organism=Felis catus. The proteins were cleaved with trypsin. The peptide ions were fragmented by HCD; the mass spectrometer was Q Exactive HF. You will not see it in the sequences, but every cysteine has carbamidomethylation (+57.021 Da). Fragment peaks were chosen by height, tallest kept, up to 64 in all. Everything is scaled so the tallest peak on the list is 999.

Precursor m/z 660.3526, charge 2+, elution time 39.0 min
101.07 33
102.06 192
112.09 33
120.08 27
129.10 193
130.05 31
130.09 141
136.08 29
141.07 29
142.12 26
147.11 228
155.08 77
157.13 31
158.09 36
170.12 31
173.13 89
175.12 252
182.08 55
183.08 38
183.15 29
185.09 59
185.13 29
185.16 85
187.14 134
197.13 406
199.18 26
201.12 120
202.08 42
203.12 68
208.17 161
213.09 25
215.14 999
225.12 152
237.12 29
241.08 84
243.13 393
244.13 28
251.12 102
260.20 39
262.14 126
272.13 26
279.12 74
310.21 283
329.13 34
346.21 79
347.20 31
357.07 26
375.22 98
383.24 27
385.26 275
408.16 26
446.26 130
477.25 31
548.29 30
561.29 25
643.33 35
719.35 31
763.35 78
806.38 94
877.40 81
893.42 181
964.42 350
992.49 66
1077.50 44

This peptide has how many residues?
Peptide length = 15 residues.

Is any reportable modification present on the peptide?
No reportable modification.

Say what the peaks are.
{"129.10": "y1-H2O", "130.09": "y1-NH3", "147.11": "y1", "187.14": "a2", "197.13": "b2-H2O", "201.12": "y2-NH3", "202.08": "int. SGG", "215.14": "b2", "310.21": "b3-H2O", "346.21": "y4", "477.25": "y5", "548.29": "y6", "719.35": "y9", "806.38": "y10", "893.42": "y11", "992.49": "y12"}

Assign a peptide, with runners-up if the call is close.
{"ITLVSSGGGAMGAAK": "almost certain, 99%"}

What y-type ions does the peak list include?
y1, y4, y5, y6, y9, y10, y11 and y12.

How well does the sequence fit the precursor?
theoretical_mz=660.3530; error=-0.6 ppm.

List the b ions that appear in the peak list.
b2.